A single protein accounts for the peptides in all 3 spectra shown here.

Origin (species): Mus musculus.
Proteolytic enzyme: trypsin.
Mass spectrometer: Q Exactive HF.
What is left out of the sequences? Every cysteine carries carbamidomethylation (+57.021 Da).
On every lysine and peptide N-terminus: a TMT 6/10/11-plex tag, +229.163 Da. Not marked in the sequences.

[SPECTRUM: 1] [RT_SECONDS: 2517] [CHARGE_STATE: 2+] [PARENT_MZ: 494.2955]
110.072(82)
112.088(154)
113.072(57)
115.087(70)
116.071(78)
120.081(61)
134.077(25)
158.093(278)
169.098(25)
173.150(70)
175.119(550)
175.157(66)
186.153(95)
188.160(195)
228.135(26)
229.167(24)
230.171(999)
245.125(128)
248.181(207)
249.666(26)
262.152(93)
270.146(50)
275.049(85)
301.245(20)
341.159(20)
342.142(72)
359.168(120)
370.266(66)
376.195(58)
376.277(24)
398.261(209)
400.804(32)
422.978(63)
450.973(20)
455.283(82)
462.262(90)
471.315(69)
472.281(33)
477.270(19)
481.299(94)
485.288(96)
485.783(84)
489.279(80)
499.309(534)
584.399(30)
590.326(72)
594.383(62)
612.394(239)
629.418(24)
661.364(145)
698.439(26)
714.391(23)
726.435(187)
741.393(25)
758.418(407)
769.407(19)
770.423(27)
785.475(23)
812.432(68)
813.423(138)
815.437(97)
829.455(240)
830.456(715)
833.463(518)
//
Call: PATLNSR
Confidence: very strong
Assignments:
m/z 112.088: imm. R-17
m/z 158.093: y1-17
m/z 175.119: y1
m/z 230.171: cleaved tag
m/z 245.125: y2-17
m/z 262.152: y2
m/z 359.168: y3-17
m/z 370.266: a2
m/z 376.195: y3
m/z 398.261: b2
m/z 471.315: a3
m/z 481.299: b3-18
m/z 485.288: p-18^2
m/z 485.783: p-17^2
m/z 489.279: y4
m/z 499.309: b3
m/z 584.399: a4
m/z 590.326: y5
m/z 594.383: b4-18
m/z 612.394: b4
m/z 661.364: y6
m/z 698.439: a5
m/z 726.435: b5

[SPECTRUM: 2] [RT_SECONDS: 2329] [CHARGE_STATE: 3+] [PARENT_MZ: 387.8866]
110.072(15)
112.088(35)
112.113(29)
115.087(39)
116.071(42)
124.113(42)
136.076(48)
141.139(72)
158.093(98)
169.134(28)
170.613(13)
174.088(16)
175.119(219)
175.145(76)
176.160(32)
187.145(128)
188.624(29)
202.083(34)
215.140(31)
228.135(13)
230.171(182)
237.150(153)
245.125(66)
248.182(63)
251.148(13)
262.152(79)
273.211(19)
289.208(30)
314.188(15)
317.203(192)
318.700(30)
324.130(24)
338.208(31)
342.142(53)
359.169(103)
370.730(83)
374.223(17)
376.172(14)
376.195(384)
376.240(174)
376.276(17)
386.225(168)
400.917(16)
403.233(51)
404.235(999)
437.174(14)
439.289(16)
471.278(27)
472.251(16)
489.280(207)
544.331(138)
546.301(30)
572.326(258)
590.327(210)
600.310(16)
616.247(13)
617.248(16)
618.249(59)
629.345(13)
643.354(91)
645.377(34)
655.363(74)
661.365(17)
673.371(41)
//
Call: SSPATLNSR
Confidence: very strong
Assignments:
m/z 112.088: imm. R-17
m/z 158.093: y1-17
m/z 174.088: int NS-28
m/z 175.119: y1
m/z 187.145: int TL-28
m/z 202.083: int NS
m/z 215.140: int TL
m/z 228.135: int LN
m/z 230.171: cleaved tag
m/z 245.125: y2-17
m/z 262.152: y2
m/z 289.208: a1
m/z 317.203: b1
m/z 359.169: y3-17
m/z 376.195: y3
m/z 376.240: a2
m/z 386.225: b2-18
m/z 404.235: b2
m/z 472.251: y4-17
m/z 489.280: y4
m/z 544.331: a4
m/z 572.326: b4
m/z 590.327: y5
m/z 643.354: y6-18
m/z 645.377: a5
m/z 655.363: b5-18
m/z 661.365: y6
m/z 673.371: b5

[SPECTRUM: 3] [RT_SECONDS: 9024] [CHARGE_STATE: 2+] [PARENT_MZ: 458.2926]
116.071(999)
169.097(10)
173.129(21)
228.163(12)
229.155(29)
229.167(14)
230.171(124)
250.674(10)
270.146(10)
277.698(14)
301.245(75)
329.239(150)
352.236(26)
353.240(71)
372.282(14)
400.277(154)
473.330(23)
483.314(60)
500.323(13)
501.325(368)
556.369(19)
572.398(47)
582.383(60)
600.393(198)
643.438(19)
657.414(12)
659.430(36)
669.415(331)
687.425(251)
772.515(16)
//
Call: VATVSLP
Confidence: very strong
Assignments:
m/z 116.071: y1
m/z 229.155: y2
m/z 230.171: cleaved tag
m/z 301.245: a1
m/z 329.239: b1
m/z 372.282: a2
m/z 400.277: b2
m/z 473.330: a3
m/z 483.314: b3-18
m/z 501.325: b3
m/z 572.398: a4
m/z 582.383: b4-18
m/z 600.393: b4
m/z 659.430: a5
m/z 669.415: b5-18
m/z 687.425: b5

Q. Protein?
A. Trypsin (P00761, Sus scrofa).

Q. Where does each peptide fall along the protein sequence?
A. SSPATLNSR (99-107), PATLNSR (101-107), VATVSLP (108-114).

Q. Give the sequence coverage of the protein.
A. 7% coverage, from 16 of 231 residues.